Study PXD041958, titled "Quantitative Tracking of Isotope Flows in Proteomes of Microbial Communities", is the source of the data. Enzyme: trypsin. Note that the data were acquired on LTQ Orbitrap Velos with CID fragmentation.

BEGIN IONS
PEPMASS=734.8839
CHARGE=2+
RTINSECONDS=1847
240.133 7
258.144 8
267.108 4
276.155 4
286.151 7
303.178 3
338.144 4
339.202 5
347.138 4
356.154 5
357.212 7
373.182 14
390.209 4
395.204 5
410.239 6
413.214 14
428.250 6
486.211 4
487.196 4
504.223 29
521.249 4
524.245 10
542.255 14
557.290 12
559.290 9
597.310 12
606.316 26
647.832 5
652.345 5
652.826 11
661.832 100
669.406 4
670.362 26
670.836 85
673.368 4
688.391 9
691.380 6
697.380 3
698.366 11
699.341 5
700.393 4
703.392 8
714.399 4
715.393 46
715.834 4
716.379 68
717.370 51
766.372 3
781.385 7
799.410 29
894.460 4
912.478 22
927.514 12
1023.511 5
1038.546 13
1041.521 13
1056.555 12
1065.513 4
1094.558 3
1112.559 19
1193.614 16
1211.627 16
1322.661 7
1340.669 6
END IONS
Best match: KEVAQ(deam)LEKEHEK
ID confidence: 99%
Other contenders: n/a
Mods: deamidation on Q5
Formula: C63H105N17O23
Monoisotopic mass: 1467.7569 Da
Precursor mass error: -2.5 ppm
Intensity explained: 56%
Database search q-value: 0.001
Precursor neutral mass: 1467.753 Da
Residues whose order the peaks leave open: L6-K8
Fragment ions: 661.832 (b11^2) | 670.836 (y11^2) | 606.316 (y10^2) | 912.478 (y7) | 1112.559 (y9) | 1211.627 (y10) | 1193.614 (b10) | 542.255 (y4) | 413.214 (y3) | 1041.521 (y8) | 1038.546 (b9-H2O) | 927.514 (b8) | 597.310 (b10^2) | 1056.555 (b9) | 557.290 (b5) | 652.826 (b11-H2O^2) | 524.245 (y4-H2O) | 258.144 (b2) | 781.385 (y6-H2O) | 1322.661 (b11) | 357.212 (b3) | 240.133 (b2-H2O) | 428.250 (b4) | 410.239 (b4-H2O) | 1340.669 (y11) | 652.345 (y5-H2O) | 339.202 (b3-H2O) | 1023.511 (y8-H2O) | 395.204 (y3-H2O) | 894.460 (y7-H2O) | 276.155 (y2) | 267.108 (int EH)